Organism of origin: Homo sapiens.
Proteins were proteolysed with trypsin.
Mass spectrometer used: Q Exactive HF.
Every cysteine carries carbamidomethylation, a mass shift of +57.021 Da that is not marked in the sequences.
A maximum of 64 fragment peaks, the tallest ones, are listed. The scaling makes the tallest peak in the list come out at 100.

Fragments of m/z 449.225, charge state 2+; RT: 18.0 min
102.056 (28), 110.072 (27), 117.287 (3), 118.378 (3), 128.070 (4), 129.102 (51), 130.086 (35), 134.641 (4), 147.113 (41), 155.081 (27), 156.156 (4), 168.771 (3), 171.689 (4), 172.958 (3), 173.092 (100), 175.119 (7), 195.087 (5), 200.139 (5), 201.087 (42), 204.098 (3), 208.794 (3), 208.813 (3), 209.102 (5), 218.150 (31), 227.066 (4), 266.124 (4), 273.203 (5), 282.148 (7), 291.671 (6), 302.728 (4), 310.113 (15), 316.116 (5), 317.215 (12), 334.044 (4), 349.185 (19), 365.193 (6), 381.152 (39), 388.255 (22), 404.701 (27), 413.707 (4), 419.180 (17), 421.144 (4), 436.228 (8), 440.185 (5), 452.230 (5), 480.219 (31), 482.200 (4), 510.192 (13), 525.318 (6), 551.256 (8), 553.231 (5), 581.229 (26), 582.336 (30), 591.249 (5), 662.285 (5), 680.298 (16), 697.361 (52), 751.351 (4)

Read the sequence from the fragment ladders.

The precursor at m/z 449.225 with charge 2+ has a neutral mass of 896.435 Da.

y ions, from the C-terminus, starting at water plus a proton (19.018):
y1 147.113: +128.095 = K
y2 218.150: +71.037 = A
y3 317.215: +99.065 = V
y4 388.255: +71.040 = A
y5 525.318: +137.063 = H
y6 582.336: +57.018 = G
y7 697.361: +115.025 = D
MH+ minus the last y ion: 200.08 = perhaps A + E (order unknown)

The b ions, taken from the N-terminus, build up from a proton (1.007):
b2 201.087: +200.080 = perhaps A + E (order unknown)
b3 316.116: +115.029 = D
b5 510.192: +194.076 = perhaps G + H (order unknown)
b6 581.229: +71.037 = A
b7 680.298: +99.069 = V
Mass difference, last b ion to MH+ minus H2O: 199.13 = perhaps A + K (order unknown)

Partial sequence: {200.080}DGHAVAK.

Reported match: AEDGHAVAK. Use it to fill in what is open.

AE accounts for the 200.080 gap (calc. 200.080).
Total: 896.435 Da calculated, 896.435 Da from the precursor.

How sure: firm
Fragment assignments: 102.056: E immonium, 110.072: H immonium, 129.102: y1-H2O, 130.086: y1-NH3, 147.113: y1, 173.092: a2, 195.087: internal GH, 200.139: y2-H2O, 201.087: b2, 209.102: internal HA, 218.150: y2, 266.124: internal GHA, 291.671: y6^2, 310.113: internal DGH, 316.116: b3, 317.215: y3, 349.185: y7^2, 365.193: internal GHAV, 381.152: internal DGHA, 388.255: y4, 404.701: y8-H2O^2, 413.707: y8^2, 482.200: a5, 510.192: b5, 525.318: y5, 581.229: b6, 582.336: y6, 662.285: b7-H2O, 680.298: b7, 697.361: y7